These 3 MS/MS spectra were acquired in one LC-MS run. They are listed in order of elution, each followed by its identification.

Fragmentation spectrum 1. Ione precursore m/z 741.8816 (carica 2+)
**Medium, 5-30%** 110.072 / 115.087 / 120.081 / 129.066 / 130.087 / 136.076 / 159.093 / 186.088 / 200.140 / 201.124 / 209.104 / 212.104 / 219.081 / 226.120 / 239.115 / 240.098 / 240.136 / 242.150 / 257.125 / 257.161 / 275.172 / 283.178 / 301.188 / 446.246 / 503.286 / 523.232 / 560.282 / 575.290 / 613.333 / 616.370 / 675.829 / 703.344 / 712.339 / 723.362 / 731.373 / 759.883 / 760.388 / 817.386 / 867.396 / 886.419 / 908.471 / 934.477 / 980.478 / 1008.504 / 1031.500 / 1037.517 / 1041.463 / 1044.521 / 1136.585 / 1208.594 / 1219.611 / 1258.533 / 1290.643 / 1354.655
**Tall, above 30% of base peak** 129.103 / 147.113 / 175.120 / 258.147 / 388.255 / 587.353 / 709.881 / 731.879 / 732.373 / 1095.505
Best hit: KAM(ox)VEYEIDLQK
Reliability: 99%
Not ruled out: none in contention
PTMs: oxidation on M3; Protein match: Poly [ADP-ribose] polymerase 1 (PARP1, P09874)
Ions assigned:
ion	m/z
y1-H2O	129.103
y1	147.113
p-CH4SO++	709.881
y3	388.255
b9	1095.505
y2-NH3	258.147
y1-NH3	130.087
y2	275.172
b7	867.396
y4	503.286
Y immonium	136.076
y8	1037.517
y2-H2O	257.161
y9	1136.585
b8	980.478
y7	908.471
y9-NH3++	560.282
b2	200.140
b3-CH4SO	283.178
y5	616.370
b4	446.246
b10	1208.594
y11	1354.655
b5	575.290

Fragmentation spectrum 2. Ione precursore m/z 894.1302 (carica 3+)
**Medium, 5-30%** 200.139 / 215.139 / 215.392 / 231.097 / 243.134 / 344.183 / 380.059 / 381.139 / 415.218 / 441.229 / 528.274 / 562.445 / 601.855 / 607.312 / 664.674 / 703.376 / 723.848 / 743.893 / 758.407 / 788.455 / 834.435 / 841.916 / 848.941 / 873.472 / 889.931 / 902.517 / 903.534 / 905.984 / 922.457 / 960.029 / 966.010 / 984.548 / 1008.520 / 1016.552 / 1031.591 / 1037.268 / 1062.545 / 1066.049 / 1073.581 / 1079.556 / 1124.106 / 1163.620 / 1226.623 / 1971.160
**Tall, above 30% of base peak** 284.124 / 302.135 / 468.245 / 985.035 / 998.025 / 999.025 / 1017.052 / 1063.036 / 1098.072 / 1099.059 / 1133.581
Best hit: ATELAAEGQLTLQQFAQSTEM(ox)LKR
Reliability: 90%
Not ruled out: none in contention
PTMs: oxidation on M21; Protein match: CXXC-type zinc finger protein 5 (CXXC5, Q7LFL8)
Ions assigned:
ion	m/z
y19++	1098.072
y17++	998.025
y20++	1133.581
b3-H2O	284.124
b3	302.135
b5-H2O	468.245
y18++	1062.545
y10	1226.623
y9	1079.556
y8	1008.520
y14++	848.941
y3-NH3++	200.139
TEL internal	344.183
b4	415.218

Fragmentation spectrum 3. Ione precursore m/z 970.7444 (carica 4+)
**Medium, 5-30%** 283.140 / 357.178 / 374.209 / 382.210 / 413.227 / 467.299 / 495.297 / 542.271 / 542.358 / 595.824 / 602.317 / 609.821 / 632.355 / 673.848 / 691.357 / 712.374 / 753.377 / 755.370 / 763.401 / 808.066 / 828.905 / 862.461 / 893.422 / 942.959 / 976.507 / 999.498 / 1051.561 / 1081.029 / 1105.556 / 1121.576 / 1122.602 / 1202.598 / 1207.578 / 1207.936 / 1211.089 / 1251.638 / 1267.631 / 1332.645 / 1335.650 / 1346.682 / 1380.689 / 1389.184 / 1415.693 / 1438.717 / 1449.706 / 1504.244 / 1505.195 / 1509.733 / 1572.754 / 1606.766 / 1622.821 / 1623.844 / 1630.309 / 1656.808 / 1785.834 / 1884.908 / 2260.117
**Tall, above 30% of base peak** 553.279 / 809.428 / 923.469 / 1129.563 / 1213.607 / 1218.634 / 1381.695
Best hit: LQPGQVLHMVNELYPYIVEFEEEAKNPGLETHR
Reliability: 99%
Not ruled out: none in contention
PTMs: none; Protein match: Aprataxin (APTX, Q7Z2E3)
Ions assigned:
ion	m/z
y19++	1129.563
y31+++	1213.607
y7	809.428
y8	923.469
y20++	1211.089
y16++	942.959
y10-NH3	1105.556
y9	1051.561
PGQVLH internal	632.355
y10	1122.602
QPG internal	283.140
LYP internal	374.209
y17++	999.498
PGQV internal	382.210
y12	1380.689
y3	413.227
y19+++	753.377
y18++	1081.029
y15++	893.422
y11	1251.638
y13	1509.733
b12++	673.848
y26++	1572.754
b14	1622.821
y14	1656.808
y21++	1267.631
y4	542.271
y23++	1389.184
y15	1785.834
y14++	828.905
y16	1884.908
y25++	1504.244
y24++	1438.717
y13++	755.370
NEL internal	357.178
b12	1346.682
PYIVE internal	602.317
y6	712.374
y20-NH3++	1202.598

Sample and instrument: The biological source of the sample is Homo sapiens. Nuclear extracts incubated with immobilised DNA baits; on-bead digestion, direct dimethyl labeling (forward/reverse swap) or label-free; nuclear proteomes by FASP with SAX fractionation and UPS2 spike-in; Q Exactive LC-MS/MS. Sample conditions: treatment: SP1 motif DNA; method: label-free; reduction/alkylation: TCEP and MMTS. Proteolysis was carried out with trypsin. Frag. method: HCD.